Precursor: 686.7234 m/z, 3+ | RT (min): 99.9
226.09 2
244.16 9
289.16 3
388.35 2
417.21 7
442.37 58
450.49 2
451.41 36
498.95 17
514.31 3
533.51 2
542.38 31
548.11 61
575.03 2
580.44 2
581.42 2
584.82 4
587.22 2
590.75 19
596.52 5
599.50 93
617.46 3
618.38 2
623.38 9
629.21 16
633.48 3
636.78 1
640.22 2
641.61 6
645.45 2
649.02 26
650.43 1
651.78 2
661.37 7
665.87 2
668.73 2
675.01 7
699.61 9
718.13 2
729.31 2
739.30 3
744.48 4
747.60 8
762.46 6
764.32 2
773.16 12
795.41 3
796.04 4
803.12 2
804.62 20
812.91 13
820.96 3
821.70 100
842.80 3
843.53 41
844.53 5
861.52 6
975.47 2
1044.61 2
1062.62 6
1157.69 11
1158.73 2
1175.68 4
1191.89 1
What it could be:
#1 [Acetyl]-MDQPFTVNSLK[TMTpro]K[TMTpro] [very strong, 99%]
Matched intensity: 76%
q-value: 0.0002
Protein match: AMSH-like protease (STAMBPL1, Q96FJ0)
Measured neutral mass: 2057.148 Da
Matched peaks: 451.41 -> y1, 442.37 -> y2++, 498.95 -> y3++, 599.50 -> y5++, 649.02 -> y6++, 699.61 -> y7++, 773.16 -> y8++, 821.70 -> y9++, 548.11 -> y9+++, 629.21 -> y11+++, 289.16 -> b2, 417.21 -> b3, 514.31 -> b4, 661.37 -> b5, 762.46 -> b6, 861.52 -> b7, 975.47 -> b8, 1062.62 -> b9, 1175.68 -> b10, 804.62 -> b11++, 744.48 -> b6-H2O, 1157.69 -> b10-H2O, 542.38 -> y4++ or y9-H2O+++, 812.91 -> y9-H2O++ or y9-NH3++, 1158.73 -> b10-H2O isotope

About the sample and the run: Taxonomy: Homo sapiens. The sample: strain: HEK293T; material: cell lysate, soluble fraction after heating; treatment: thermal gradient 42-62 °C (PISA). The proteins had been digested by trypsin. Mass spectrometer Orbitrap Eclipse, fragmentation CID. Expect fragment mass errors of up to 0.5 m/z.